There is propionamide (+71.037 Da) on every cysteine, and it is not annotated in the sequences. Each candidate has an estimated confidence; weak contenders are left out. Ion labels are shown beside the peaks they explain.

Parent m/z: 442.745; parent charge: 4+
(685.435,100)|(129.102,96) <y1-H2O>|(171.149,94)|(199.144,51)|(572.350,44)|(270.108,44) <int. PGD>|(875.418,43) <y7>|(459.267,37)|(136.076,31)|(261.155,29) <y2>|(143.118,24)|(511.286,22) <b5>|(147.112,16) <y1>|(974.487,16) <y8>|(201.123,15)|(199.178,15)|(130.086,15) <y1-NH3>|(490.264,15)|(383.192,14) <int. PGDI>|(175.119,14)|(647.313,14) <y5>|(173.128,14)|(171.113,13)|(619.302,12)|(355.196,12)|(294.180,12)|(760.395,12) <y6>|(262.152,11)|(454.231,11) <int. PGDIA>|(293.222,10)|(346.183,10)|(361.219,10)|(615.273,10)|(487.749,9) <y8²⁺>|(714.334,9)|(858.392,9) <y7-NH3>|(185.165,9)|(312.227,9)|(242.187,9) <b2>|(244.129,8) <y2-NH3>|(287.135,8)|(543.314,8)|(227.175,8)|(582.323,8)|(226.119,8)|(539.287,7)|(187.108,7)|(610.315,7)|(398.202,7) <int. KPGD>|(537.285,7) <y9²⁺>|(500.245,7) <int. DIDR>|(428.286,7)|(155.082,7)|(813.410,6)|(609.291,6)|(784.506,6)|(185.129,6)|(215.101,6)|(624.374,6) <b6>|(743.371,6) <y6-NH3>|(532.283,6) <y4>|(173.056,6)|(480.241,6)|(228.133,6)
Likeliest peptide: IKPGDIAVVDIDRDNK, 0.99
PTMs: none
Chemical formula: C76H130N22O26
Calculated monoisotopic mass: 1766.9527 Da
Matched intensity: 37%
Backbone bonds with an ion: 11 of 15
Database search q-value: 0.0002
Protein match: Clp protease ATP binding subunit (clpC, A0A891ZQP2)
Order taken from the database: I1-K2, P3-D5, R13-D14

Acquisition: Digestion of the proteins employed trypsin. Fragment ions were generated by HCD.